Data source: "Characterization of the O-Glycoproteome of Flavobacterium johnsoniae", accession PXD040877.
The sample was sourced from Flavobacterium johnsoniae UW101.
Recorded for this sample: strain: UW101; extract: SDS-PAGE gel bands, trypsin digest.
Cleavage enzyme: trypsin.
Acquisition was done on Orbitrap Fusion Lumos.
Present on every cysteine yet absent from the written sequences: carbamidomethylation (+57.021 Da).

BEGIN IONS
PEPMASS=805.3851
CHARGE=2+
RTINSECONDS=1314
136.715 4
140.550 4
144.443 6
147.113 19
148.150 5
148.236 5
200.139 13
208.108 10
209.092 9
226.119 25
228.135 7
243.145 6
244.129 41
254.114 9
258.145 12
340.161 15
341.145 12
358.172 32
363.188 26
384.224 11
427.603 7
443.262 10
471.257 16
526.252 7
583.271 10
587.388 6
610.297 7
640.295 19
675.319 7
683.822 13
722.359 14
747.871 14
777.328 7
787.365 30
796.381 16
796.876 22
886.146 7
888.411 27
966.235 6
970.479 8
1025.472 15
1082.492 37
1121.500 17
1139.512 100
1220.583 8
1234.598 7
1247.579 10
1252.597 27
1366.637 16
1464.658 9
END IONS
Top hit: DKNIGGHTFGGYSEK
How sure: firm
Lower-ranked matches: none in contention
Modified residues: none | Formula: C70H104N20O24 | Explained intensity: 84% | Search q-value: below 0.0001 | Species: Flavobacterium johnsoniae | Precursor neutral mass: 1608.756 Da
Explained peaks: {"1139.512": "y11", "244.129": "b2", "1082.492": "y10", "358.172": "b3", "787.365": "y7", "888.411": "y8", "1252.597": "y12", "363.188": "y3", "226.119": "b2-H2O", "796.876": "precursor-NH3 2+", "640.295": "y6", "147.113": "y1", "1121.500": "y11-H2O", "1366.637": "y13", "471.257": "b4", "796.381": "precursor-H2O 2+", "1025.472": "y9", "340.161": "b3-H2O", "722.359": "b7", "747.871": "y14 2+", "200.139": "int. NI-CO", "683.822": "y13 2+", "258.145": "y2-H2O", "341.145": "b3-NH3", "1247.579": "b12", "443.262": "a4", "583.271": "y5", "970.479": "b9", "526.252": "y4", "1234.598": "y12-H2O", "228.135": "int. NI", "243.145": "int. KN"}